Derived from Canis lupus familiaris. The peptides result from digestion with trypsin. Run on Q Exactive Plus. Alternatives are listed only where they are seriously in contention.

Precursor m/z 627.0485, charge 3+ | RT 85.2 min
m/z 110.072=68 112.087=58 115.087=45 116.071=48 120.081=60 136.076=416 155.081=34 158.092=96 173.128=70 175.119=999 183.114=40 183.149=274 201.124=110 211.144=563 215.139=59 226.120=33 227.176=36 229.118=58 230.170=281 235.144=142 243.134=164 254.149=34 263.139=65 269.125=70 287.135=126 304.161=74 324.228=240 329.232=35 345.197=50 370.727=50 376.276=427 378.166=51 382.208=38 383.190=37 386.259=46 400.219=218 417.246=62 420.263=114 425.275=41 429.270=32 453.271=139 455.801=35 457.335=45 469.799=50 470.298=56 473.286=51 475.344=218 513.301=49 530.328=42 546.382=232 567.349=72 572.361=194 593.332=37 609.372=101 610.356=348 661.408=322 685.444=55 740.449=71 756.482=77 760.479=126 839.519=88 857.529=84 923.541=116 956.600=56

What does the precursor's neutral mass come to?
Subtract 1.00728 from the m/z and multiply the result by 3: 1878.124 Da.

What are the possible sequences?
1. VK[TMT6plex]DLATVYVDAVK[TMT6plex], probability 0.99

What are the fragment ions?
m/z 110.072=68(unassigned) 112.087=58(unassigned) 115.087=45(unassigned) 116.071=48(unassigned) 120.081=60(unassigned) 136.076=416(immonium Y) 155.081=34(unassigned) 158.092=96(unassigned) 173.128=70(unassigned) 175.119=999(unassigned) 183.114=40(unassigned) 183.149=274(unassigned) 201.124=110(unassigned) 211.144=563(unassigned) 215.139=59(unassigned) 226.120=33(unassigned) 227.176=36(unassigned) 229.118=58(unassigned) 230.170=281(intact tag) 235.144=142(unassigned) 243.134=164(unassigned) 254.149=34(unassigned) 263.139=65(unassigned) 269.125=70(unassigned) 287.135=126(unassigned) 304.161=74(unassigned) 324.228=240(unassigned) 329.232=35(unassigned) 345.197=50(unassigned) 370.727=50(unassigned) 376.276=427(y1) 378.166=51(internal-YVD) 382.208=38(unassigned) 383.190=37(unassigned) 386.259=46(unassigned) 400.219=218(unassigned) 417.246=62(unassigned) 420.263=114(b6-H2O 2+) 425.275=41(unassigned) 429.270=32(b6 2+) 453.271=139(y6-H2O 2+) 455.801=35(unassigned) 457.335=45(b2) 469.799=50(b7-H2O 2+) 470.298=56(b7-H2O 2+ M+1) 473.286=51(unassigned) 475.344=218(y2) 513.301=49(unassigned) 530.328=42(unassigned) 546.382=232(y3) 567.349=72(unassigned) 572.361=194(b3) 593.332=37(unassigned) 609.372=101(unassigned) 610.356=348(unassigned) 661.408=322(y4) 685.444=55(b4) 740.449=71(unassigned) 756.482=77(b5) 760.479=126(y5) 839.519=88(b6-H2O) 857.529=84(b6) 923.541=116(y6) 956.600=56(b7)

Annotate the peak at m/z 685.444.
It is b4 at m/z 685.444: the first 4 residues (VKDL), charge 1+.

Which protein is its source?
Apolipoprotein A-I (APOA1, P02648), residues 34 to 46.

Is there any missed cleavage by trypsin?
Yes: after K2 (1 in all).